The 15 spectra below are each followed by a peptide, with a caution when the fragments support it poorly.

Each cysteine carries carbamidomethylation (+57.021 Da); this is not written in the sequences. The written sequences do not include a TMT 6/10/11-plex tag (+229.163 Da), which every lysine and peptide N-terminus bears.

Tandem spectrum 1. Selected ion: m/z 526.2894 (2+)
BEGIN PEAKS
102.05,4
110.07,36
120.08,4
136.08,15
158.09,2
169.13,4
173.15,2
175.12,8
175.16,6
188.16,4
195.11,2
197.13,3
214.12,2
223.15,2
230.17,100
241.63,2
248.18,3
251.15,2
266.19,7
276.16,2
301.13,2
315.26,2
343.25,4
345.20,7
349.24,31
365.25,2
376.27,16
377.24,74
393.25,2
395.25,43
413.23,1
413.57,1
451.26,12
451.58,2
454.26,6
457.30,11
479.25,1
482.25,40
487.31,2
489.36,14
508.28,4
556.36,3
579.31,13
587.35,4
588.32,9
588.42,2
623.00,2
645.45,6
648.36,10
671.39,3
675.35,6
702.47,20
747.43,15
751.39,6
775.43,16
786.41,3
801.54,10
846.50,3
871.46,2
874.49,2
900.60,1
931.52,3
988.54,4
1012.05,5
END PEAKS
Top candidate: none found

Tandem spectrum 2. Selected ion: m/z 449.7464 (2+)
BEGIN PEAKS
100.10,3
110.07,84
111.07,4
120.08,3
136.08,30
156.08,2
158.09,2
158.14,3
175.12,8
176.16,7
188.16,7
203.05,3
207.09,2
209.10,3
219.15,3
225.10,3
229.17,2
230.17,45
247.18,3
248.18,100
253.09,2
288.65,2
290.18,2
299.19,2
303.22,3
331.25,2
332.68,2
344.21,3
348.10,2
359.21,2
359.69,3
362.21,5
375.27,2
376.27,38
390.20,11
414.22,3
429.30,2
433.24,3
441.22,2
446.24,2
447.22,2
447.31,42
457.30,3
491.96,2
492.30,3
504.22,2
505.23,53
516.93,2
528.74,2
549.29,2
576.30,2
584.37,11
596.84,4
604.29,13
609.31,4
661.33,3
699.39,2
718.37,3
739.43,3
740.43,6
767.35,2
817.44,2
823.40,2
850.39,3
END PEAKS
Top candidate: none found

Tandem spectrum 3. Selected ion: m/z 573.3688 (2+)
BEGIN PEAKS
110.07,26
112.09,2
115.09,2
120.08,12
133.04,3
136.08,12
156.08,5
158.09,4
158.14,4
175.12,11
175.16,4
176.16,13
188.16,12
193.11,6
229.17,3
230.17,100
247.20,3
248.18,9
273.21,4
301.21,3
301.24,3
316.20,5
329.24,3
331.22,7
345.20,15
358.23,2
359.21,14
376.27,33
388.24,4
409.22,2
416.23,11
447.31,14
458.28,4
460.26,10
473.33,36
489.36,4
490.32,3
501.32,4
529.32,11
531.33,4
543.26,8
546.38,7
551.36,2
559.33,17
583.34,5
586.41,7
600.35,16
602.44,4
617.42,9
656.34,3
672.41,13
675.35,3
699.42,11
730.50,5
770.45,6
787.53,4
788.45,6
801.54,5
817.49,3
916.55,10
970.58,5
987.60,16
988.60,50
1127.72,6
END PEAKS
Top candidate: DALAVAK (good, 90%)
Interpreted peaks: 230.17 [whole tag]; 345.20 [b1]; 376.27 [y1]; 388.24 [a2]; 416.23 [b2]; 447.31 [y2]; 501.32 [a3]; 529.32 [b3]; 546.38 [y3]; 600.35 [b4]; 617.42 [y4]; 699.42 [b5]; 730.50 [y5]; 801.54 [y6]

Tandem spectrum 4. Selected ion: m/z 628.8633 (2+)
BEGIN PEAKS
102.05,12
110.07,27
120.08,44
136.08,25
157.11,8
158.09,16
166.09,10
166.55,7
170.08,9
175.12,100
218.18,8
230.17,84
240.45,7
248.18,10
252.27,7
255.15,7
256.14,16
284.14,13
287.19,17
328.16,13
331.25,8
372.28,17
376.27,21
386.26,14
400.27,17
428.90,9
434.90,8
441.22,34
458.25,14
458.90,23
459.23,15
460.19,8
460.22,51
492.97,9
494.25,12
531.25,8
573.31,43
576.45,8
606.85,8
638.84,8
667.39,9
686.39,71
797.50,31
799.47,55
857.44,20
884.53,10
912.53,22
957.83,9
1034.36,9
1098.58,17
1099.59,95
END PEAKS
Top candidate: unassigned

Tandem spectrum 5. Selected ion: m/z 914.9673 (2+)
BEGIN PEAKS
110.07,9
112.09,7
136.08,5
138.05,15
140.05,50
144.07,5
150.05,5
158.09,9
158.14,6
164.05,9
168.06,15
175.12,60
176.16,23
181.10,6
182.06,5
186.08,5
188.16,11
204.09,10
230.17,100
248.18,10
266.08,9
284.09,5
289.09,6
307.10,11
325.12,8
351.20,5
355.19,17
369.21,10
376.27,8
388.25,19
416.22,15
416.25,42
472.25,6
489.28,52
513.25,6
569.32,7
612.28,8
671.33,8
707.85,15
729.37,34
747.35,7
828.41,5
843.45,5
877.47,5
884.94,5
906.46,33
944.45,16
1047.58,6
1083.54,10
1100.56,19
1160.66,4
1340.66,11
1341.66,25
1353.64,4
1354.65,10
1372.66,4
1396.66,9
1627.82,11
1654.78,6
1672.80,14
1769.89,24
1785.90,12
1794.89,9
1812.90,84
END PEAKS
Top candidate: not identified

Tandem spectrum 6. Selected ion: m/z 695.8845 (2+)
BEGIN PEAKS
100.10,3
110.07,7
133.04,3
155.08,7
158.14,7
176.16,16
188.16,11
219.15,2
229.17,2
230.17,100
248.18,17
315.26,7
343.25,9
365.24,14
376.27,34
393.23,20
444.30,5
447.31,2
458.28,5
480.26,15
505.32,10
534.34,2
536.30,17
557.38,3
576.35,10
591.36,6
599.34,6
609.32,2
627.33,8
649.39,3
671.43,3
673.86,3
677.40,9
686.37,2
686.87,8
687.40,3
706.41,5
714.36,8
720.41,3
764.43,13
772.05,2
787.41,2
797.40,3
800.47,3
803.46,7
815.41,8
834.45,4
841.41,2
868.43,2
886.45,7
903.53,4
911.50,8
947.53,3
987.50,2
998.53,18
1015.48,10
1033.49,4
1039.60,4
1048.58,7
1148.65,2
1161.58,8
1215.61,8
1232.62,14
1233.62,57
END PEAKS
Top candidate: YSFSTAEK (firm, 98%)
Interpreted peaks: 230.17 [whole tag]; 365.24 [a1]; 376.27 [y1]; 393.23 [b1]; 480.26 [b2]; 505.32 [y2]; 576.35 [y3]; 599.34 [a3]; 609.32 [b3-H2O]; 627.33 [b3]; 677.40 [y4]; 686.37 [a4]; 686.87 [prec-H2O²⁺]; 714.36 [b4]; 764.43 [y5]; 787.41 [a5]; 797.40 [b5-H2O]; 815.41 [b5]; 868.43 [b6-H2O]; 886.45 [b6]; 911.50 [y6]; 987.50 [a7]; 998.53 [y7]; 1015.48 [b7]

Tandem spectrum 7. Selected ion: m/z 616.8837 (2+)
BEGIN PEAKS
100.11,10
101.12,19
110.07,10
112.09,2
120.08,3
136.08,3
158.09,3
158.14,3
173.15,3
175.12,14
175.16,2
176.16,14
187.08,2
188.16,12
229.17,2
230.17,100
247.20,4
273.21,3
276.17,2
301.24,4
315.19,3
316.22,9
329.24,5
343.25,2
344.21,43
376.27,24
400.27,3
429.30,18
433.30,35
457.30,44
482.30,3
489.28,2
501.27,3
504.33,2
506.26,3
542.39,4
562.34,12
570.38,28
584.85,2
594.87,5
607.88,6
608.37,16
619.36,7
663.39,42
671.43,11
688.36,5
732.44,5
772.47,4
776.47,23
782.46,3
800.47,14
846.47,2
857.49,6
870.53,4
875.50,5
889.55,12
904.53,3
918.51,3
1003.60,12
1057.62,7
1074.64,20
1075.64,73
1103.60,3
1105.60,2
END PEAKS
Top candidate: NLITEGK (good, 90%)
Interpreted peaks: 230.17 [whole tag]; 316.22 [a1]; 344.21 [b1]; 376.27 [y1]; 429.30 [a2]; 433.30 [y2]; 457.30 [b2]; 542.39 [a3]; 562.34 [y3]; 570.38 [b3]; 607.88 [prec-H2O²⁺]; 608.37 [prec-NH3²⁺]; 663.39 [y4]; 671.43 [b4]; 772.47 [a5]; 776.47 [y5]; 782.46 [b5-H2O]; 800.47 [b5]; 857.49 [b6]; 889.55 [y6]

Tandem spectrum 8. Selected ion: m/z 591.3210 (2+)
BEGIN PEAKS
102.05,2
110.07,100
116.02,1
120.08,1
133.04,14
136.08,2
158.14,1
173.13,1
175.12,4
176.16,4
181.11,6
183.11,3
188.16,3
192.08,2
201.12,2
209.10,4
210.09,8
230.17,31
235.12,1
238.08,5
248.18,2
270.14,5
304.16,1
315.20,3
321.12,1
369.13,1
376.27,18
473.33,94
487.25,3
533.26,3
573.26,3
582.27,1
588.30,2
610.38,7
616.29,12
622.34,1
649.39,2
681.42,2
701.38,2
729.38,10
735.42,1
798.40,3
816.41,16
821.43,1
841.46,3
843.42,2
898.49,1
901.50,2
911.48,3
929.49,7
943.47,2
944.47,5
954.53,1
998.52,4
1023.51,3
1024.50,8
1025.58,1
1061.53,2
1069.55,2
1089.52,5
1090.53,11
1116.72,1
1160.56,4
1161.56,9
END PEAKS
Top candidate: not identified

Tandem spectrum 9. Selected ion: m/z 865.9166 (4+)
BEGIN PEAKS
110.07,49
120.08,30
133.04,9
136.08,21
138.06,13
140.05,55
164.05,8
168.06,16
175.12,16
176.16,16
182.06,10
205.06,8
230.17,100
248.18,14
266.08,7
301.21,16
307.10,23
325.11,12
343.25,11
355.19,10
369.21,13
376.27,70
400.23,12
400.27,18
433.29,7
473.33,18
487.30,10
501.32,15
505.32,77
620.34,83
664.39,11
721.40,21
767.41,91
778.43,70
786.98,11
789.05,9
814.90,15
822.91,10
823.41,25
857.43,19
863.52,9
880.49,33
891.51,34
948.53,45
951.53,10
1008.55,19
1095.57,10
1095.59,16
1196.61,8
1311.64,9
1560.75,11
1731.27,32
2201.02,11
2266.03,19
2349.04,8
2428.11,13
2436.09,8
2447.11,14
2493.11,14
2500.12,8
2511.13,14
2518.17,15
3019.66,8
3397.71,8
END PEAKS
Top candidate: AVTYGGIGM[Oxidation]AAGHEM[Oxidation]THGFDTSGALFDEK (firm, 99%)
Interpreted peaks: 110.07 [Imm-H]; 120.08 [Imm-F]; 136.08 [Imm-Y]; 205.06 [internal GM[Oxidation]]; 230.17 [whole tag]; 301.21 [b1]; 376.27 [y1]; 400.27 [b2]; 473.33 [a3]; 487.30 [y2-H2O]; 501.32 [b3]; 505.32 [y2]; 620.34 [y3]; 664.39 [b4]; 721.40 [b5]; 767.41 [y4]; 778.43 [b6]; 863.52 [a7]; 880.49 [y5]; 891.51 [b7]; 948.53 [b8]; 951.53 [y6]; 1008.55 [y7]; 1095.57 [b9]; 1095.59 [y8]; 1560.75 [b14]; 2201.02 [b20-CH4SO]; 2349.04 [y20-NH3]

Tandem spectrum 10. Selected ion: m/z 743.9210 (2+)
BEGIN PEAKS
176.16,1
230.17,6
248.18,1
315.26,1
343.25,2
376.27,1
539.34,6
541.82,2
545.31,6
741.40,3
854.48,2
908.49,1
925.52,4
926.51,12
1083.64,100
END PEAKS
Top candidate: unassigned

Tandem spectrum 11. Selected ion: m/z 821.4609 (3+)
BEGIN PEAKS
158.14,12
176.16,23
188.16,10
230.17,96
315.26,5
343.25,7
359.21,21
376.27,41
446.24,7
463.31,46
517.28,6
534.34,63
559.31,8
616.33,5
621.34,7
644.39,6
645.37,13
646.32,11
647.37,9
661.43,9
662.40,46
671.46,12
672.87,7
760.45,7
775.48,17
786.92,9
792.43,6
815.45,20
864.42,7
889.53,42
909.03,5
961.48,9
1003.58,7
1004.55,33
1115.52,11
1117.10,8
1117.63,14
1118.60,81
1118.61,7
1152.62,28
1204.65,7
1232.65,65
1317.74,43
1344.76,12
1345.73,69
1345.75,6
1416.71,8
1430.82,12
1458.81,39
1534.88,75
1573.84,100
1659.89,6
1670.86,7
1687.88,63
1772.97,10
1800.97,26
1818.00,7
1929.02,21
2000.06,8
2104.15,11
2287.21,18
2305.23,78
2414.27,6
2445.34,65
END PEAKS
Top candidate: unknown

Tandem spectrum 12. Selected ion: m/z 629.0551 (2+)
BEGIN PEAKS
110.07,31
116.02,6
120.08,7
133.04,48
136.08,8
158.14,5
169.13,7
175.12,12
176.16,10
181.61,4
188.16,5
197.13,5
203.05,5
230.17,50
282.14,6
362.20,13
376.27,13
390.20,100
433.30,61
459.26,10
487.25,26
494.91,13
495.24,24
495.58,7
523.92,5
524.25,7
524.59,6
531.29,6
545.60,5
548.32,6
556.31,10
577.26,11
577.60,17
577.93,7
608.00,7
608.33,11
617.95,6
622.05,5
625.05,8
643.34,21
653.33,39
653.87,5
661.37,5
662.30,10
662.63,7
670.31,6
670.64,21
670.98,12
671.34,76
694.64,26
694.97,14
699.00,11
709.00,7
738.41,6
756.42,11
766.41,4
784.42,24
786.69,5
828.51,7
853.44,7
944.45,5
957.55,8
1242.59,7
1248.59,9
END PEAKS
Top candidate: none found

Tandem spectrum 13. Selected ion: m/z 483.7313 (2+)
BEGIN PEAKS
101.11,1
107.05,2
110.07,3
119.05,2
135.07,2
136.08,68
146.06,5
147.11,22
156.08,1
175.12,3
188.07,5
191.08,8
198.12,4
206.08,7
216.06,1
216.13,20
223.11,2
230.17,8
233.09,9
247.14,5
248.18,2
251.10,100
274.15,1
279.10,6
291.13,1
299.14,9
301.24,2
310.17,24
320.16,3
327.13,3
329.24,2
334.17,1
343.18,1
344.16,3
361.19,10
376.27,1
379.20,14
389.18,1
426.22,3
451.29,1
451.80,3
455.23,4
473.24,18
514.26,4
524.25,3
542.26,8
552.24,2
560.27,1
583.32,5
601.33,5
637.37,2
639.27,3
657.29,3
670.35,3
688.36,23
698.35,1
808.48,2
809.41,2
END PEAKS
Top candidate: none found

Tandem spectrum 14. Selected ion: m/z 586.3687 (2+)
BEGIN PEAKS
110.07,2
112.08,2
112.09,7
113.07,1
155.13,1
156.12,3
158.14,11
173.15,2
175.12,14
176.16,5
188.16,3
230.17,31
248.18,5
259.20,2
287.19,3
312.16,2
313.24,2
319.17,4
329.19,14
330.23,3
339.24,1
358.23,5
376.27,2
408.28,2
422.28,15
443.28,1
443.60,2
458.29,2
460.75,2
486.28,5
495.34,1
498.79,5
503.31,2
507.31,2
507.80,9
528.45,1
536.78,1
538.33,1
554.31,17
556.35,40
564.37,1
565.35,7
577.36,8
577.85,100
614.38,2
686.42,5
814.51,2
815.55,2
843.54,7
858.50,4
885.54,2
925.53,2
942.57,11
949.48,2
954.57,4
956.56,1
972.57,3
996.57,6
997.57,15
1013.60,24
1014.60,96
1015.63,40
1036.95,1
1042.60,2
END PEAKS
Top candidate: GAQKPGR (speculative, 25%); alternatively none of these (fair, 75%)
Interpreted peaks: 112.09 [Imm-R-NH3]; 175.12 [y1]; 230.17 [whole tag]; 259.20 [a1]; 287.19 [b1]; 312.16 [y3-NH3]; 329.19 [y3]; 330.23 [a2]; 358.23 [b2]; 422.28 [b4²⁺]; 443.28 [y6²⁺]; 458.29 [a3]; 486.28 [b3]; 577.36 [prec-H2O²⁺]; 577.85 [prec-NH3²⁺]; 814.51 [y5]; 815.55 [a4]; 843.54 [b4]; 885.54 [y6]

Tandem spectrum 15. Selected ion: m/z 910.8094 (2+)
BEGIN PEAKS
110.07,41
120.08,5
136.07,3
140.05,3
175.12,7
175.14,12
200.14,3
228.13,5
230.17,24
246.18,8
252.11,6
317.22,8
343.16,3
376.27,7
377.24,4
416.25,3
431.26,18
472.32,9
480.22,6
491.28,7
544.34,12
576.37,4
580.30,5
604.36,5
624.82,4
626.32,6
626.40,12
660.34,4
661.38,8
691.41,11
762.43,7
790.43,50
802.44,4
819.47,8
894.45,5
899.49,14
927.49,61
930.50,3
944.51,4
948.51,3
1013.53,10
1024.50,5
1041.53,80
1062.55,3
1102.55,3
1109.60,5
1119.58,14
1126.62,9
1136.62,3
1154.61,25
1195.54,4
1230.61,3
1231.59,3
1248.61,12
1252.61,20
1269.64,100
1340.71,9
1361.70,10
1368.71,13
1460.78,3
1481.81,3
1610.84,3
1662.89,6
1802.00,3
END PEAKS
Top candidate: unidentified

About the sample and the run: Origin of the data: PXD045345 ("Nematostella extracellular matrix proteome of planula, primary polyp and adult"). The sample originates from Nematostella vectensis. Protein cleavage by trypsin. Acquisition was done on Q Exactive.